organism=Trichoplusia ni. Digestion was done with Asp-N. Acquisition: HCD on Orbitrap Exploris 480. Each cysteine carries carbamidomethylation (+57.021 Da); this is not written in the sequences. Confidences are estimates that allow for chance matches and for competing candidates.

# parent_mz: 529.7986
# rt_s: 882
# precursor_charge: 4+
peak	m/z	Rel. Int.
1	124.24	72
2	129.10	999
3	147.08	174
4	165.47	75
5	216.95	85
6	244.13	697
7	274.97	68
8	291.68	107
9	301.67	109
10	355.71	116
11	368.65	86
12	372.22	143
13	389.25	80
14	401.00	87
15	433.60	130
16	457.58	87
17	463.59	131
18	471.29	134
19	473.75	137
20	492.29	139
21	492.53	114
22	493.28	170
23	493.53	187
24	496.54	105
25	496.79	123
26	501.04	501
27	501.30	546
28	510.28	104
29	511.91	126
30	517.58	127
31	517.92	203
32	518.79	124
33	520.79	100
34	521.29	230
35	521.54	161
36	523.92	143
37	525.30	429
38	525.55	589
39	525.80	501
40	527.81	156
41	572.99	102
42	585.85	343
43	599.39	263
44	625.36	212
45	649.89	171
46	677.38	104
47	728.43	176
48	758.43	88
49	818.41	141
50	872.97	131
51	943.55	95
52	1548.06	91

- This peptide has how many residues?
  Number of residues: 18.

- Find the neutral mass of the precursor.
  2115.165 Da, found by subtracting 1.00728 from the m/z and multiplying the difference by 4.

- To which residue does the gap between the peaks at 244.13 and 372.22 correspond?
  A residue mass of 128.09, that of lysine (K), matches the observed gap of 128.09.

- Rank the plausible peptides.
  1. DTRKTTDKVQSKEKVKPQ: almost certain, 99%

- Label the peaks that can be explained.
  147.08: y1; 244.13: y2; 372.22: y3; 471.29: y4; 599.39: y5; 728.43: y6; 943.55: y8; 585.85: y10^2; 649.89: y11^2; 433.60: y11^3; 501.04: y17^4; 301.67: b5^2; 818.41: b7; 473.75: b8^2; 463.59: b12^3; 872.97: b15^2; 291.68: y5-17^2; 355.71: y6-18^2; 525.30: precursor-18^4; 525.55: precursor-17^4; 501.30: y17^4 isotope; 525.80: precursor-17^4 isotope